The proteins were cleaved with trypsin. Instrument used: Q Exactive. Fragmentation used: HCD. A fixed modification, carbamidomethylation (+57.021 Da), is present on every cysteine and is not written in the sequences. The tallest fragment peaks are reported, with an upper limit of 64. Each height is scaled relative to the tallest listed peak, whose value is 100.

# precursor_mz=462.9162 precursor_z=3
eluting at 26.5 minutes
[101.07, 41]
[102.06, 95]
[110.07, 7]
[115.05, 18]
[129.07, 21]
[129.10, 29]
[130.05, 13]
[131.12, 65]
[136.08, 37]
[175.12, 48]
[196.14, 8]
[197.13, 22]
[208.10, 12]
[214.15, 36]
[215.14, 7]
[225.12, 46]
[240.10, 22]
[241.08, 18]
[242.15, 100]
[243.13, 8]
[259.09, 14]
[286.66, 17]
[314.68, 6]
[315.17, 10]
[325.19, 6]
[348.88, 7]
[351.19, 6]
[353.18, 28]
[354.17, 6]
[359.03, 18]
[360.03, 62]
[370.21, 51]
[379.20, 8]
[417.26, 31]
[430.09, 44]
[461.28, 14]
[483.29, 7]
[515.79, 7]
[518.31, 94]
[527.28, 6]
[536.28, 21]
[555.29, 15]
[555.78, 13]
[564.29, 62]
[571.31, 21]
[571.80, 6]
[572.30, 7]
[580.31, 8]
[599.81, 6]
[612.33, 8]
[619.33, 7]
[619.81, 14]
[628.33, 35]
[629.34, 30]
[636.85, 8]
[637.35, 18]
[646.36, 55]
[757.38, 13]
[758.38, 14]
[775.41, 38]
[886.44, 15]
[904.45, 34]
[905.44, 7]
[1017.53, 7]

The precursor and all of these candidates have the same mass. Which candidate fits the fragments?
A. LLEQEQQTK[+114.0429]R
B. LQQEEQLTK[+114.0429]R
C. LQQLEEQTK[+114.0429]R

C; LQQLEEQTK[+114.0429]R. How many b and y ions match? 4 for A, 6 for B and 11 for C.

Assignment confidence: secure, 99%
Annotation: imm. Q = 101.07, imm. E = 102.06, y1 = 175.12, a2 = 214.15, int LE-28 = 215.14, b2-17 = 225.12, int EE-18 = 241.08, b2 = 242.15, int LE = 243.13, int EE = 259.09, y4-18^2+ = 314.68, y4-17^2+ = 315.17, b3-17 = 353.18, b3 = 370.21, y5-18^2+ = 379.20, y2 = 417.26, b4 = 483.29, y3 = 518.31, y8-18^2+ = 564.29, b5 = 612.33, y9-18^2+ = 628.33, y4-17 = 629.34, y4 = 646.36, y5-17 = 758.38, y5 = 775.41, y6-18 = 886.44, y6 = 904.45, y7 = 1017.53